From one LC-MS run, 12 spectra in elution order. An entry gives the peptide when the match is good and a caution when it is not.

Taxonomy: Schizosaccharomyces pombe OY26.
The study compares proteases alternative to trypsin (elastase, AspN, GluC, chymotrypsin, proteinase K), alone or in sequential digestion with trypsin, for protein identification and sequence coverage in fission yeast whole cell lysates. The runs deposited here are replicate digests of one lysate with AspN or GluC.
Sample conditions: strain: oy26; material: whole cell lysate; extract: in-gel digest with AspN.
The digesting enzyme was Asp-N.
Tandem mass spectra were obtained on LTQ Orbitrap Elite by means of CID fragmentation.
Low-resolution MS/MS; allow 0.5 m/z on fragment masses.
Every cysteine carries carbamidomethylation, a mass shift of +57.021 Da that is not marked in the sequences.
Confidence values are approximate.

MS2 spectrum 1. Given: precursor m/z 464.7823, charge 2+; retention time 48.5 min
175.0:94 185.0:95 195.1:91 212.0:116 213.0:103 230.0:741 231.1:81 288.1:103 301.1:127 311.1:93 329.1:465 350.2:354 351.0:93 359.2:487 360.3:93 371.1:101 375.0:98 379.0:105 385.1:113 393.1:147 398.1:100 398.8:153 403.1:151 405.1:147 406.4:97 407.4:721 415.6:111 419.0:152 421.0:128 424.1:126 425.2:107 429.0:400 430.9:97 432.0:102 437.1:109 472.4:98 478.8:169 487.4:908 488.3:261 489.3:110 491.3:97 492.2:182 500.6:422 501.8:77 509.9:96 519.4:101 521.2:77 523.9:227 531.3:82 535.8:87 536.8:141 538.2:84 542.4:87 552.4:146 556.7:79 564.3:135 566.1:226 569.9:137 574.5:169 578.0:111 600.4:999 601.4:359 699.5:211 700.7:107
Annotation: 175.0: y1 +R | 288.1: y2 +I | 359.2: y3 +A | 487.4: y4 +K | 600.4: y5 +I | 699.5: y6 +V | 350.2: y6++ | 407.4: y7++ +N | 230.0: b2 +DN | 329.1: b3 +V | 212.0: b2-H2O | 311.1: b3-H2O | 301.1: a3 | 360.3: y3 M+1 | 488.3: y4 M+1 | 601.4: y5 M+1
First choice: DNVIKAIR, probability 0.99
Cleavage: one end was not made by the enzyme
Order taken from the database: none

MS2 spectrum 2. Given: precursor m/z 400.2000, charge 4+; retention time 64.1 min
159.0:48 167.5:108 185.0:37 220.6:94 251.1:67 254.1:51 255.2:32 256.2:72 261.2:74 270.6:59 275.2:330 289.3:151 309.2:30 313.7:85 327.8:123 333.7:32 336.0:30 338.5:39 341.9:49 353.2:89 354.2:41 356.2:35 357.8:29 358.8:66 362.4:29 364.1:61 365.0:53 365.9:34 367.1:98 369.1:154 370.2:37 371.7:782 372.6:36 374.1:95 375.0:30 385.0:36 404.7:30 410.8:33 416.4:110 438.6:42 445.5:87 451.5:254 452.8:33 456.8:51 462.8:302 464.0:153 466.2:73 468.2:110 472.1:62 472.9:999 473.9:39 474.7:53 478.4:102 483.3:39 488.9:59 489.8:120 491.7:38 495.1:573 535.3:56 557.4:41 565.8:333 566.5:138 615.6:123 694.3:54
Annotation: 251.1: y2 +TM | 694.3: y6 | 416.4: y7++ +H | 472.9: y8++ +I | 565.8: y9++ +W | 615.6: y10++ +V | 462.8: y11+++ +R | 495.1: y12+++ +P | 369.1: b3 +DPR | 468.2: b4 +V | 327.8: b5++ +W | 370.2: b3 M+1
First choice: DPRVWIHEGEKTM, probability 0.99
Cleavage: one end was not made by the enzyme
Order taken from the database: E8-K11, T12-M13

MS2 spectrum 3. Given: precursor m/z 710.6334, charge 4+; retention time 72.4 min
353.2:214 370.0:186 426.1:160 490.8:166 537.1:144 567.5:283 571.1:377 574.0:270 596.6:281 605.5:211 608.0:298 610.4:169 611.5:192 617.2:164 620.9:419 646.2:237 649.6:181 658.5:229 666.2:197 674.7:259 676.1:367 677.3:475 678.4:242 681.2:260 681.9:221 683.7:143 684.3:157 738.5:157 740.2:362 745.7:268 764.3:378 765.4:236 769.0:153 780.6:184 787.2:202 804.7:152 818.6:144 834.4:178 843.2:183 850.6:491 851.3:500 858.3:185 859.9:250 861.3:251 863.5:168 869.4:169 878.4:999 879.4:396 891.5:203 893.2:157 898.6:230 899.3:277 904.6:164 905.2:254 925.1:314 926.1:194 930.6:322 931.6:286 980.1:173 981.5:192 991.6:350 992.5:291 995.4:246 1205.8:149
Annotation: 677.3: y5 | 764.3: y6 +S | 878.4: y7 +N | 991.6: y8 +L | 745.7: y13++ | 850.6: y15++ +PL | 930.6: y16++ +C | 620.9: y16+++ | 995.4: y17++ +E | 353.2: b4 | 851.3: b8 | 426.1: b8++ | 490.8: b9++ +E | 571.1: b10++ +C | 676.1: b12++ +PL | 740.2: b13++ +K | 925.1: b17++ | 981.5: b18++ +L | 861.3: y7-NH3 | 834.4: b8-NH3 | 678.4: y5 M+1 | 765.4: y6 M+1 | 879.4: y7 M+1
First choice: [+26.0157]-PAGTKEQIECPLKGVTLLNSPRYNK, probability 0.80

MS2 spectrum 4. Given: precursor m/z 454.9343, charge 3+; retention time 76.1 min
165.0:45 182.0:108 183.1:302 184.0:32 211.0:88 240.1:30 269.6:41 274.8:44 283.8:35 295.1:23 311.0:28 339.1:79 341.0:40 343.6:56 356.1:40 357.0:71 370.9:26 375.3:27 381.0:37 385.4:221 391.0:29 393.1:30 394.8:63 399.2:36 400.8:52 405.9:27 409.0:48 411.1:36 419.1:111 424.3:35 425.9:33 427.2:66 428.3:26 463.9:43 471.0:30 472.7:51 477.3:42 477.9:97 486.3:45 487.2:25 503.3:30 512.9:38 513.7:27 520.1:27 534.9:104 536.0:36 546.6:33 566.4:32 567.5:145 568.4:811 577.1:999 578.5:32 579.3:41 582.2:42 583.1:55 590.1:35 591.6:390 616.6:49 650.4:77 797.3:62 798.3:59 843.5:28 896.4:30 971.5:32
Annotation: 182.0: y1 +Y | 295.1: y2 +I | 579.3: y4 +RQ | 650.4: y5 +A | 797.3: y6 +F | 399.2: y6++ | 896.4: y7 +V | 512.9: y8++ +K | 577.1: y9++ +Q | 211.0: b2 +[+26.0157]-AI | 339.1: b3 +Q | 566.4: b5 +KV | 534.9: b9++ | 591.6: b10++ +I | 183.1: a2
First choice: [+26.0157]-AIQKVFARQIY, probability 0.85
Order taken from the database: A1-I2, R8-Q9

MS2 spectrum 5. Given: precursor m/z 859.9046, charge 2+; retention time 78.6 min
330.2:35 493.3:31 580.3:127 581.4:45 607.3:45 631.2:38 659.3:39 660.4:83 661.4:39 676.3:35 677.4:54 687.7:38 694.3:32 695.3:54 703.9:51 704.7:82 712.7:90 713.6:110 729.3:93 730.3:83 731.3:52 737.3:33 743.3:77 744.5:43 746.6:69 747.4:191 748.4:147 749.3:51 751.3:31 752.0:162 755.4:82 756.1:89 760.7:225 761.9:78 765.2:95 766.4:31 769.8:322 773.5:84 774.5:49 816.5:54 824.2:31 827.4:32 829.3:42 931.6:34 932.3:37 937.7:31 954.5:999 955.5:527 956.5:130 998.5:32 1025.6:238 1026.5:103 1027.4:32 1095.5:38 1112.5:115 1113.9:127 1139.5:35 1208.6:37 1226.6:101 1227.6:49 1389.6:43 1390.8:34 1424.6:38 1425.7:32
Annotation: 580.3: y4 | 743.3: y5 +Y | 954.5: y7 +PN | 1025.6: y8 +A | 1112.5: y9 +S | 1226.6: y10 +N | 1389.6: y11 +Y | 695.3: y11++ | 816.5: y13++ +LE | 330.2: b3 +SLE | 493.3: b4 +Y | 607.3: b5 +N | 694.3: b6 +S | 765.2: b7 +A | 1139.5: b10 +PNY | 1424.6: b12 +RE | 769.8: b13++ +L | 1095.5: y9-NH3 | 1208.6: y10-H2O | 676.3: b6-H2O | 677.4: b6-NH3 | 747.4: b7-H2O | 737.3: a7 | 581.4: y4 M+1 | 744.5: y5 M+1 | 766.4: b7 M+1 | 955.5: y7 M+1 | 1026.5: y8 M+1 | 1227.6: y10 M+1 | 1425.7: b12 M+1
First choice: SLEYNSAPNYRELY, probability 0.99
Cleavage: one end was not made by the enzyme
Order taken from the database: L2-E3, P8-N9, R11-E12

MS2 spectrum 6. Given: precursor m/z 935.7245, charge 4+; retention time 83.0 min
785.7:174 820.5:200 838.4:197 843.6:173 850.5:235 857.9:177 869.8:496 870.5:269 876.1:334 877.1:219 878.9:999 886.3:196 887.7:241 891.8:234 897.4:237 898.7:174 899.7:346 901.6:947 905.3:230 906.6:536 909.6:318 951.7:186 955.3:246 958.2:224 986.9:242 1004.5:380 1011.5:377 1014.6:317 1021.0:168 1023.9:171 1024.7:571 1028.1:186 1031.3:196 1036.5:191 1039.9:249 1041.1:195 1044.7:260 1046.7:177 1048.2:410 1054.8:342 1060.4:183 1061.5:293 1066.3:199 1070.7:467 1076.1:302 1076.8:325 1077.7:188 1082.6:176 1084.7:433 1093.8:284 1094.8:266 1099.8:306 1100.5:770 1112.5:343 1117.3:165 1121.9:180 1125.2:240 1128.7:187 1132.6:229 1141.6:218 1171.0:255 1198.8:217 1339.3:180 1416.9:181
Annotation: 1141.6: y10 | 1084.7: y20++ | 1004.5: b9
First choice: DNIVASKLYRPGSVAYVSKSGGM[+15.9949]SNELNNIISHTT via the M+1 peak, probability 0.85
Order taken from the database: D1-Y9, R10-A15, Y16-N25, E26-T35

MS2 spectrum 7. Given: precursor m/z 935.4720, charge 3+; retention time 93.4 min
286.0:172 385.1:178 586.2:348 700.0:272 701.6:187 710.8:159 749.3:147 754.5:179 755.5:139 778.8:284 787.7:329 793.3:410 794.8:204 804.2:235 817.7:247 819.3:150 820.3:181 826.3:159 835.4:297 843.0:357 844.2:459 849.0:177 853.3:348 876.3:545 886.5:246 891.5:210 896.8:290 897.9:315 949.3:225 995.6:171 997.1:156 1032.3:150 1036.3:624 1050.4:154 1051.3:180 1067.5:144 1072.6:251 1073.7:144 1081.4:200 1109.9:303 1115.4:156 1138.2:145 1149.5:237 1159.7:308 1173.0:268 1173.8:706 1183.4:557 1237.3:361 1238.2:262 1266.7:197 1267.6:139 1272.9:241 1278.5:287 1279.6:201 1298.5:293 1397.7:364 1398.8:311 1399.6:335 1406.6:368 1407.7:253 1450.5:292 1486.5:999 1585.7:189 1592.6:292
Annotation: 886.5: y8 | 1072.6: y9 +W | 1397.7: y12 +PEV | 1109.9: y19++ | 1266.7: y22++ +AQD | 896.8: y23+++ +R | 586.2: b5 | 749.3: b6 +Y | 820.3: b7 +A | 949.3: b8 +E | 1050.4: b9 +T | 1149.5: b10 +V | 1278.5: b11 +E | 1406.6: b12 +Q | 1081.4: b18++ | 1173.0: b20++ +LA | 1237.3: b21++ +K | 1272.9: b22++ +A | 849.0: b22+++ | 754.5: y13-H2O++ | 1032.3: b9-H2O | 1073.7: y9 M+1 | 1279.6: b11 M+1 | 1398.8: y12 M+1 | 1407.7: b12 M+1
First choice: DRAQDYAETVEQPEVWSRLAKAQL via the M+1 peak, probability 0.98
Order taken from the database: A3-D5, P13-V15, S17-R18, L19-A20, Q23-L24

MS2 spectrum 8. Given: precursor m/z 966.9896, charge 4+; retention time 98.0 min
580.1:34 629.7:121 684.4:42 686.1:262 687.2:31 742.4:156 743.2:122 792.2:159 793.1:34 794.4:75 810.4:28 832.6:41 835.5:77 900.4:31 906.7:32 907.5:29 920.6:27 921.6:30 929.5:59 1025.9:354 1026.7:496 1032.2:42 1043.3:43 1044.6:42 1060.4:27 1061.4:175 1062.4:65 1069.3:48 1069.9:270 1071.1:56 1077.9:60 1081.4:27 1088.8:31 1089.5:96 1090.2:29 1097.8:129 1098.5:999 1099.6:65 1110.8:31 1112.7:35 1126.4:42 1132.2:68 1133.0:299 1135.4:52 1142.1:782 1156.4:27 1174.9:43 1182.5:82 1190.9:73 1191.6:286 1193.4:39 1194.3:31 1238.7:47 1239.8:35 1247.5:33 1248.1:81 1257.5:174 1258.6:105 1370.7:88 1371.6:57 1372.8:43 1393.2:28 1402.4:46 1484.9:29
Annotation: 1025.9: y19++ | 1069.9: y20++ +S | 1098.5: y21++ +G | 1402.4: y27++ | 1061.4: b11 | 1257.5: b13 +PV | 1370.7: b14 +I | 686.1: b14++ | 742.4: b15++ +L | 792.2: b16++ +V | 1089.5: y21-NH3++ or y21-H2O++ | 1133.0: y22-NH3++ or y22-H2O++ | 1182.5: y23-NH3++ or y23-H2O++ | 1062.4: b11 M+1 | 1258.6: b13 M+1 | 1371.6: b14 M+1
First choice: DGIGGAYAENLPVILVSGSPNTNDLSSGHLLHHTLGTH via the M+1 peak, probability 0.40; else DGIGGAYAENLPVILVSGSPN[+0.9840]TNDLSSGHLLHHTLGTH, probability 0.35; else DGIGGAYAENLPVILVSGSPNTN[+0.9840]DLSSGHLLHHTLGTH, probability 0.15

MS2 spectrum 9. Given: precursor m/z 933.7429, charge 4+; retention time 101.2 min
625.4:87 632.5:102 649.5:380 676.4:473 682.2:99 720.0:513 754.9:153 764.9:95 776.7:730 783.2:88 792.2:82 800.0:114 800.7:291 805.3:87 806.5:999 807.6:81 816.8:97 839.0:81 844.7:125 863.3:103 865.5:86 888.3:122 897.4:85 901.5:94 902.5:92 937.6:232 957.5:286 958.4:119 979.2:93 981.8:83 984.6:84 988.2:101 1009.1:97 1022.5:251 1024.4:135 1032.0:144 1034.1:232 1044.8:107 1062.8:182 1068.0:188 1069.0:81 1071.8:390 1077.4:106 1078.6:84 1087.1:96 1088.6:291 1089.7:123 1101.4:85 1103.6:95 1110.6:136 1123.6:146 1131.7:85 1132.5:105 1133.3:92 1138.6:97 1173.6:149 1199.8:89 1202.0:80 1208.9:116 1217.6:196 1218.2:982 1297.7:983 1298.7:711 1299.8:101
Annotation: 632.5: y6 | 957.5: y9 +PDI | 1297.7: y12 +PEN | 649.5: y12++ | 937.6: b17++ | 988.2: b18++ +T | 1131.7: b21++ +SLS | 1217.6: b23++ +TA | 979.2: y19++ or b18-H2O++ | 958.4: y9 M+1 | 1298.7: y12 M+1
First choice: PEQLVLRATLEGHSGWVTSLSTAPENPDILLSGSR via the M+1 peak, probability 0.90
Order taken from the database: P1-V17, S19-S21, T22-A23, P24-N26, P27-I29, L30-R35

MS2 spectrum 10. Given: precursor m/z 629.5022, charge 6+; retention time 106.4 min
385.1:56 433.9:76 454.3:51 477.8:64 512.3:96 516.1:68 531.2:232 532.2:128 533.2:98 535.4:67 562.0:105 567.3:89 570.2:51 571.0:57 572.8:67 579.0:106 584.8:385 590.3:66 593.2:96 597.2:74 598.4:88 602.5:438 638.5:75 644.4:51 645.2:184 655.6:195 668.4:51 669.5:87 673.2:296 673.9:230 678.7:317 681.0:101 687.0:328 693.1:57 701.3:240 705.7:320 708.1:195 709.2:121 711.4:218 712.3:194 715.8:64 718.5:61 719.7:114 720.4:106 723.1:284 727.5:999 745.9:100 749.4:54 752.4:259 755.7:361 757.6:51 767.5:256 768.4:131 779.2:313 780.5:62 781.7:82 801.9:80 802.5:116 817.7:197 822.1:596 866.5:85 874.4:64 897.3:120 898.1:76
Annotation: 590.3: y5 | 678.7: y18+++ | 779.2: y21+++ +AMV | 454.3: b4 | 567.3: b5 +L | 638.5: b6 +A | 767.5: b7 +E | 866.5: b8 +V | 433.9: b8++ | 655.6: b12++ | 768.4: b7 M+1
First choice: DPKILAEVSENLGAAMVGRSVSSLEEKEKLATRGW via the M+1 peak, probability 0.98
Order taken from the database: D1-I4, S9-L12, G13-A14, A15-V17, G18-L30, A31-W35

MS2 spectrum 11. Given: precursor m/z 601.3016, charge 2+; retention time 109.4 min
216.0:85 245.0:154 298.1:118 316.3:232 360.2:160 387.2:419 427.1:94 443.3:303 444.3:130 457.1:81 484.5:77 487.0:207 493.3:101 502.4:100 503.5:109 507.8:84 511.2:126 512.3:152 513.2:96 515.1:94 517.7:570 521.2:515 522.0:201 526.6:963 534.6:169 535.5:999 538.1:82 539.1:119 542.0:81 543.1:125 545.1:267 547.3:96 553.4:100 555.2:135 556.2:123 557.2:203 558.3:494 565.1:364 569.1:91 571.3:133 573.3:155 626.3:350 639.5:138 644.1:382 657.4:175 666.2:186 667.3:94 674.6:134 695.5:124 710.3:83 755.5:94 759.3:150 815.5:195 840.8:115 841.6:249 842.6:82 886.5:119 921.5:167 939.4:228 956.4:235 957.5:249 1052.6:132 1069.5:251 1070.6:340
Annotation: 443.3: y4 | 558.3: y5 +D | 657.4: y6 +V | 815.5: y8 +GT | 886.5: y9 +A | 316.3: b3 +[+42.0106]-DSA | 387.2: b4 +A | 545.1: b6 +GT | 644.1: b7 +V | 759.3: b8 +D | 1070.6: b11 +PTI | 298.1: b3-H2O | 626.3: b7-H2O | 1052.6: b11-H2O | 245.0: b2 or y2 | 957.5: y10 or b10
First choice: [+42.0106]-DSAAGTVDPTIL, probability 0.65

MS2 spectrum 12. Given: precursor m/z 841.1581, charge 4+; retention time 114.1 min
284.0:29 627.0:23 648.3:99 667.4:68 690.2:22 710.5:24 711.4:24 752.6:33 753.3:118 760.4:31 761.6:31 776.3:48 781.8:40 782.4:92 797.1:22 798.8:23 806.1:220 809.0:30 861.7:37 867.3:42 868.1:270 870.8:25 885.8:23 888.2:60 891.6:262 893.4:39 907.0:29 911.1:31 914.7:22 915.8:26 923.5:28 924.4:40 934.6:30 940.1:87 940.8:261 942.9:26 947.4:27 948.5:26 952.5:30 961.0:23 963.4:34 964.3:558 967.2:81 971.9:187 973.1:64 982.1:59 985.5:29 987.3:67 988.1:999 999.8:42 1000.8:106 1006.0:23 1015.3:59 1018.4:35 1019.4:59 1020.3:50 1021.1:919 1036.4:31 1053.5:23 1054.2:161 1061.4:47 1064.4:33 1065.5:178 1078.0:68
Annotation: 1065.5: y8 | 971.9: y15++ | 648.3: y15+++ | 940.1: y23+++ | 690.2: b7 | 947.4: b9 +AW | 1018.4: b10 +A | 891.6: y7-H2O or y22+++
First choice: DSVVAAFAWASKEGPM[+15.9949]FEENLRSCRFNIL via the M+1 peak, probability 0.90
Order taken from the database: D1-A6, A8-W9, S11-G14, P15-L21, R22-L29